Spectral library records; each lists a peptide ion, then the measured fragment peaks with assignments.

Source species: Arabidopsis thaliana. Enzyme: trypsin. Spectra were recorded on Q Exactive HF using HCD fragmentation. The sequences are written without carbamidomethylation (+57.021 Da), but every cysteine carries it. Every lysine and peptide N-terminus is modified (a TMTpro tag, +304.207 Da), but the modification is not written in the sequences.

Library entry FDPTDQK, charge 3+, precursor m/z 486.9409
- 101.072/88 = imm(Q)
- 102.056/111
- 110.072/91
- 112.088/27
- 116.071/27
- 120.081/96 = imm(F)
- 136.076/111
- 153.102/41
- 158.092/27
- 171.113/71
- 175.119/154
- 181.061/25
- 181.098/64
- 194.648/48
- 199.072/37
- 226.083/23
- 226.165/32 = y1(2+)
- 230.171/191
- 232.177/34
- 244.093/28 = DQ internal
- 265.157/25
- 281.189/36
- 281.678/41 = y2-NH3(2+)
- 286.151/46
- 296.124/64 = DPT-H2O internal
- 305.215/316 = whole tag
- 314.136/24 = DPT internal
- 323.225/45
- 360.206/54
- 374.236/167
- 376.252/40
- 379.212/38
- 388.288/132
- 418.299/27
- 424.288/114 = a1
- 436.234/97
- 450.317/40
- 451.320/585 = y1
- 452.284/358 = b1
- 459.325/28
- 461.305/30
- 469.315/26
- 470.272/44
- 472.245/27
- 477.300/30
- 492.775/24
- 508.342/115
- 529.307/25
- 548.376/33
- 551.352/110
- 561.371/31 = y2-H2O
- 562.353/156 = y2-NH3
- 566.308/65
- 567.310/1000 = b2
- 579.379/107 = y2
- 622.390/76
- 664.363/35 = b3
- 694.406/99 = y3
- 784.383/32
- 812.473/34
- 813.471/40
- 814.456/26
- 815.454/30
- 816.457/32
Confidence: 98%

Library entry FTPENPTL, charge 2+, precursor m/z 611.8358
- 101.072/66
- 102.056/134 = imm(E)
- 104.053/73
- 110.072/113
- 120.081/456 = imm(F)
- 136.076/154
- 153.102/78
- 169.134/122
- 171.113/480
- 175.119/177
- 181.097/124
- 183.149/555
- 197.129/111
- 199.108/457
- 211.144/353
- 212.103/80
- 215.139/98 = y2-H2O
- 227.103/127
- 230.171/297
- 232.177/71
- 233.150/279 = y2
- 243.134/83
- 280.166/376
- 298.176/258
- 305.214/327 = whole tag
- 312.192/97 = y3-H2O
- 330.203/294 = y3
- 341.146/181 = PEN internal
- 355.070/78
- 376.252/160
- 388.288/152
- 389.149/152
- 418.298/72
- 424.288/164 = a1
- 451.320/516
- 452.284/662 = b1
- 475.320/68
- 488.218/115
- 504.310/116
- 509.303/145
- 525.336/115 = a2
- 535.321/178 = b2-H2O
- 552.367/127
- 553.331/1000 = b2
- 605.356/140
- 622.386/85 = a3
- 631.351/123
- 635.253/103
- 653.415/110
- 685.399/78
- 704.429/80
- 730.420/70
- 751.431/164 = a4
- 779.426/473 = b4
- 787.390/100
- 805.399/222
- 827.473/810
- 848.447/108
- 865.474/103 = a5
- 876.443/68 = b5-NH3
- 893.468/398 = b5
- 901.477/73
- 918.486/77
- 1013.573/177
Confidence: 95%

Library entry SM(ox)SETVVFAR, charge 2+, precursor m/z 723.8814
- 112.087/29 = imm(R-NH3)
- 120.081/63 = imm(F)
- 136.180/21
- 136.291/21
- 158.093/40 = y1-NH3
- 175.119/253 = y1
- 219.113/22
- 229.130/52 = y2-NH3
- 230.138/27
- 230.170/119
- 232.177/31
- 246.156/31 = y2
- 276.216/21
- 305.214/69 = whole tag
- 322.241/58
- 364.252/135 = a1
- 376.198/61 = y3-NH3
- 387.701/24
- 392.246/67 = b1
- 393.224/44 = y3
- 419.701/34
- 428.706/22
- 437.236/30
- 451.320/31
- 492.293/33 = y4
- 508.305/25
- 591.362/59 = y5
- 669.871/84
- 675.382/27 = y6-NH3
- 682.878/33
- 691.379/59
- 691.884/1000 = prec-CH4SO(2+)
- 693.403/22
- 716.373/48
- 746.421/28
- 755.435/24
- 774.395/28
- 792.406/71 = b5-CH4SO
- 821.452/82 = y7
- 838.392/27 = b5-H2O
- 856.404/37 = b5
- 891.473/80 = b6-CH4SO
- 908.484/80 = y8
- 916.452/87
- 955.473/32 = b6
- 965.504/137
- 990.543/53 = b7-CH4SO
- 991.525/63 = y9-CH4SO
- 1078.552/40
- 1153.597/60
- 1181.609/21
- 1182.610/23
- 1205.607/32
- 1207.615/47
- 1208.617/65
- 1210.619/50
- 1222.626/137
- 1223.626/224
- 1225.634/461
- 1226.636/470
- 1252.626/27
- 1253.629/40
- 1289.627/41
- 1291.655/24
Confidence: 99%

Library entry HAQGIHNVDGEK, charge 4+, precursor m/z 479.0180
- 101.072/44 = imm(Q)
- 102.056/73 = imm(E)
- 110.072/1000 = imm(H)
- 136.076/74
- 159.077/26
- 169.097/25
- 175.119/56
- 183.150/23
- 186.124/56
- 194.648/23
- 200.103/23 = AQ internal
- 207.643/352
- 221.640/240 = b1(2+)
- 230.171/130
- 232.177/25
- 252.110/81 = HN internal
- 257.159/45 = b2(2+)
- 265.673/27
- 281.680/31 = y2-H2O(2+)
- 305.214/250 = whole tag
- 307.192/24
- 307.518/83
- 316.849/111 = b6(3+)
- 321.189/87 = b3(2+)
- 323.225/30
- 345.532/23
- 349.699/374 = b4(2+)
- 354.864/137 = b7(3+)
- 372.880/31
- 378.555/23
- 383.731/27
- 388.288/110
- 392.244/210
- 393.727/23
- 406.241/109 = b5(2+)
- 414.278/98 = a1
- 422.214/22 = GIHN internal
- 430.247/27
- 430.750/32
- 442.273/282 = b1
- 444.744/44
- 450.319/23
- 451.320/434 = y1
- 460.773/114
- 466.205/24 = HNVD internal
- 474.771/178 = b6(2+)
- 513.311/105 = b2
- 531.793/78 = b7(2+)
- 538.353/22
- 562.353/32 = y2-H2O
- 580.363/100 = y2
- 637.385/155 = y3
- 641.369/37 = b3
- 698.391/108 = b4
- 711.403/31
- 752.411/121 = y4
- 783.480/61 = a5
- 786.449/31
- 798.488/25
- 799.491/37
- 800.493/45
- 801.499/48
- 802.418/27
- 811.475/190 = b5
Confidence: 99%

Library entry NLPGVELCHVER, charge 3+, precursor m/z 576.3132
- 102.056/93 = imm(E)
- 110.072/227 = imm(H)
- 112.087/24 = imm(R-NH3)
- 155.082/209 = PG internal
- 158.093/23 = y1-NH3
- 175.119/296 = y1
- 201.124/26 = VE-CO internal
- 209.140/58 = HV-CO internal
- 215.139/45
- 226.155/85
- 229.119/42 = VE internal
- 230.171/47
- 237.135/76 = HV internal
- 254.150/57 = PGV internal
- 270.102/28 = CH-CO internal
- 270.648/88 = y4(2+)
- 281.071/34
- 298.097/126 = CH internal
- 304.161/120 = y2
- 305.214/49 = whole tag
- 315.201/29
- 343.712/27
- 350.664/57 = y5(2+)
- 383.192/62 = PGVE internal
- 391.263/85 = a1
- 397.166/67 = CHV internal
- 403.230/176 = y3
- 411.181/53 = LCH internal
- 418.255/65
- 419.258/1000 = b1
- 451.320/42
- 462.722/37 = y7-H2O(2+)
- 504.347/258 = a2
- 522.213/31
- 523.262/62 = y4-NH3
- 526.209/28 = CHVE internal
- 531.340/51
- 532.342/898 = b2
- 540.225/27 = ELCH internal
- 540.290/279 = y4
- 598.299/26 = y10(2+)
- 611.296/22
- 629.394/35 = b3
- 639.293/40
- 658.421/43 = a4
- 669.390/23 = b4-NH3
- 683.293/52 = y5-NH3
- 685.413/40
- 686.416/647 = b4
- 700.320/365 = y5
- 757.489/78 = a5
- 785.484/120 = b5
- 793.368/25
- 796.379/28 = y6-NH3
- 813.404/304 = y6
- 914.527/116 = b6
- 924.435/96 = y7-H2O
- 942.446/312 = y7
- 1041.513/55 = y8
- 1042.538/21
- 1098.536/172 = y9
- 1099.563/84
- 1100.542/23
- 1195.617/145
Confidence: 99%